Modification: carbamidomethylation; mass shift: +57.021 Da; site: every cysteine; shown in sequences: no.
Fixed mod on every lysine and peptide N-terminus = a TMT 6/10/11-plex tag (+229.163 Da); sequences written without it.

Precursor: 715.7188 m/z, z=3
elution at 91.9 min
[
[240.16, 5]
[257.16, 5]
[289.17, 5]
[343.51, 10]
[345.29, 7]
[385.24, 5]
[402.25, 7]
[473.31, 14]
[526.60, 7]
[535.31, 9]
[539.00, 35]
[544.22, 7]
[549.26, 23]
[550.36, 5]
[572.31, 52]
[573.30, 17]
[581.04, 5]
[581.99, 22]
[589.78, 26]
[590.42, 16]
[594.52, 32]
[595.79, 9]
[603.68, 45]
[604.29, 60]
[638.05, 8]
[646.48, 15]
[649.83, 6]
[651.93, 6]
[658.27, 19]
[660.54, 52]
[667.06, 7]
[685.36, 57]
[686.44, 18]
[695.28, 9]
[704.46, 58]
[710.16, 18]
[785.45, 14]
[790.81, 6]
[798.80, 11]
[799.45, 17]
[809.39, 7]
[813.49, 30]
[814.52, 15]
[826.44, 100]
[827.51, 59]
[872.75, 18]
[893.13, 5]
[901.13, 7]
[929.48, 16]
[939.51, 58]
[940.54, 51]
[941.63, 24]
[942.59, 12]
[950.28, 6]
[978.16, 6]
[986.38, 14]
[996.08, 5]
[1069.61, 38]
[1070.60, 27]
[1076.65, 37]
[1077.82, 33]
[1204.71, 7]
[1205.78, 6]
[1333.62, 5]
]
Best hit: DQVIQQQHINYFLNR (confidence 0.99)
PTMs: only the fixed ones
Elemental formula: C93[13C]4H150N27[15N]O27
Monoisotopic mass: 2144.1330 Da
Precursor mass error: +0.7 ppm
Matched intensity: 64%
Backbone bonds with an ion: 13 of 14
Observed mass: 2144.135 Da
Stretches of unproven order: N10-Y11
Matched peaks: {"y(2)+": 289.17, "y(3)+": 402.25, "y(4)+": 549.26, "y(6)+": 826.44, "y(7)+": 939.51, "y(8)+": 1076.65, "y(8)++": 539.00, "y(9)+": 1204.71, "y(10)++": 667.06, "y(14)++": 901.13, "b(1)+": 345.29, "b(2)+": 473.31, "b(3)+": 572.31, "b(4)+": 685.36, "b(5)+": 813.49, "b(7)+": 1069.61, "b(7)++": 535.31, "b(8)++": 604.29, "b(9)++": 660.54, "b(11)++": 798.80, "b(12)++": 872.75, "b(13)++": 929.48, "b(14)++": 986.38, "y(3)-NH3+": 385.24, "y(5)-NH3+": 695.28, "y(6)-NH3+": 809.39, "a(5)+": 785.45, "y(4)+ iso1": 550.36, "b(3)+ iso1": 573.30, "b(4)+ iso1": 686.44, "b(5)+ iso1": 814.52, "y(6)+ iso1": 827.51, "b(7)+ iso1": 1070.60, "y(9)+ iso1": 1205.78}

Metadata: Sampled organism(s): Paratrimastix pyriformis. The sample: material: cells; tmt channels: differential centrifugation subcellular fractions (LOPIT). Proteolysis: trypsin. The measurements used Orbitrap Fusion as the mass spectrometer and CID for fragmentation. Low-resolution MS/MS; allow 0.5 m/z on fragment masses.